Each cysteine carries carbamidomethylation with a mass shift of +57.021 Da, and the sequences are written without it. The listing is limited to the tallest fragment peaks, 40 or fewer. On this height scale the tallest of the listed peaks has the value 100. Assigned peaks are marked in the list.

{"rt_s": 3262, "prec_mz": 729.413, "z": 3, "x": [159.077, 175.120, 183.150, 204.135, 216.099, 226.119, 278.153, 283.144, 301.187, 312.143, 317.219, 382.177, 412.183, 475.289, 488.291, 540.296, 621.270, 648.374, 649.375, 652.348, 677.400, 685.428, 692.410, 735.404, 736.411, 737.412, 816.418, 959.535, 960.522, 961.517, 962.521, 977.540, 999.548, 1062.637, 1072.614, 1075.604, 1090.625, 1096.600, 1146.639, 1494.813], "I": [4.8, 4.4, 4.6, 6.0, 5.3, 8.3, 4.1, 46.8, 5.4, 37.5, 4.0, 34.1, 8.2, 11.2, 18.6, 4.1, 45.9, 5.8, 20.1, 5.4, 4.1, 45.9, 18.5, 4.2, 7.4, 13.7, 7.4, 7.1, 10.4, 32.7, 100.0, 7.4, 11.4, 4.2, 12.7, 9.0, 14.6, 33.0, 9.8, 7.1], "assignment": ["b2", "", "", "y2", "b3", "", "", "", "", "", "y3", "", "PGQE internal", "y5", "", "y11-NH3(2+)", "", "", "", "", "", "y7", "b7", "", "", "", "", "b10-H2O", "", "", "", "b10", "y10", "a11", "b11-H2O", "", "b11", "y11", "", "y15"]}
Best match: SAGILLHPTSLPGQEPIGTLGK (fairly confident)
Formula: C98H164N26O30
Backbone bonds with an ion: 10 of 21
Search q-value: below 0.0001
Protein: 4-alpha-glucanotransferase (malQ, A0AAE6ITW5)
Order taken from the database: S1-A2, I4-H7, P8-S10, G13-E15, P16-I17, G18-T19, G21-K22
Probable second peptide in the scan: FYALPQSPQLYK, charge 2, m/z 727.89; its peaks: b3 382.177, y5 648.374, y6 735.404, y8 960.522

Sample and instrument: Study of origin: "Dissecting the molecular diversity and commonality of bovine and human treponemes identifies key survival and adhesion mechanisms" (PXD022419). Sample conditions: organism: Treponema phagedenis; material: cell pellet. Digestion protease: trypsin. Note that the instrument was Q Exactive.